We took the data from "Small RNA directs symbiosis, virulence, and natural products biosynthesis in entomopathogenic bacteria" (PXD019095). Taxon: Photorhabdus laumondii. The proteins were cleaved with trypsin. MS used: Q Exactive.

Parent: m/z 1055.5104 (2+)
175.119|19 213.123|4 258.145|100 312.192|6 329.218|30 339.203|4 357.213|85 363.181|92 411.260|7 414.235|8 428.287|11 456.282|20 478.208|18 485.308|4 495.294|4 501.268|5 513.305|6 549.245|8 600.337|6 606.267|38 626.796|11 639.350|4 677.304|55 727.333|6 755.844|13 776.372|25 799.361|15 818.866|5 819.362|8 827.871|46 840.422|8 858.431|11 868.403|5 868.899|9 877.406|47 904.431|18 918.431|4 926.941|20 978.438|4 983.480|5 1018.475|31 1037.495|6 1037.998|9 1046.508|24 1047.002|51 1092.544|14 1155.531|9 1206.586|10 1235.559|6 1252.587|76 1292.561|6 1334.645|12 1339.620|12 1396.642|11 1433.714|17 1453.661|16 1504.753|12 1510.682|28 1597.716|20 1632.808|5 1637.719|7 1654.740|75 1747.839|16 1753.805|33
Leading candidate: SGLVVGSGGGSPHNQVAGADGMR
How sure: 99%
Modifications: none
Molecular formula: C85H140N30O31S
Intensity explained: 96%
Backbone bonds with an ion: 20 of 22
Source protein: 3-oxoacyl-[acyl-carrier-protein] synthase 1 (fabB, A0A6L9JP37)
Position in protein: 98-120
Marked peaks:
175.119|19 [y1] 213.123|4 [?] 258.145|100 [b3] 312.192|6 [?] 329.218|30 [a4] 339.203|4 [b4-H2O] 357.213|85 [b4] 363.181|92 [y3] 411.260|7 [?] 414.235|8 [?] 428.287|11 [a5] 456.282|20 [b5] 478.208|18 [y4] 485.308|4 [a6] 495.294|4 [b6-H2O] 501.268|5 [?] 513.305|6 [b6] 549.245|8 [y5] 600.337|6 [b7] 606.267|38 [y6] 626.796|11 [y12^2] 639.350|4 [b8-H2O] 677.304|55 [y7] 727.333|6 [y15^2] 755.844|13 [y16^2] 776.372|25 [y8] 799.361|15 [y17^2] 818.866|5 [y18-H2O^2] 819.362|8 [y18-NH3^2] 827.871|46 [y18^2] 840.422|8 [b11-H2O] 858.431|11 [b11] 868.403|5 [y19-H2O^2] 868.899|9 [y19-NH3^2] 877.406|47 [y19^2] 904.431|18 [y9] 918.431|4 [y20-NH3^2] 926.941|20 [y20^2] 978.438|4 [?] 983.480|5 [y21^2] 1018.475|31 [y10] 1037.495|6 [?] 1037.998|9 [?] 1046.508|24 [precursor-H2O^2] 1047.002|51 [precursor-NH3^2] 1092.544|14 [b13] 1155.531|9 [y11] 1206.586|10 [b14] 1235.559|6 [y12-NH3] 1252.587|76 [y12] 1292.561|6 [?] 1334.645|12 [b15] 1339.620|12 [y13] 1396.642|11 [y14] 1433.714|17 [b16] 1453.661|16 [y15] 1504.753|12 [b17] 1510.682|28 [y16] 1597.716|20 [y17] 1632.808|5 [b19] 1637.719|7 [y18-NH3] 1654.740|75 [y18] 1747.839|16 [b20] 1753.805|33 [y19]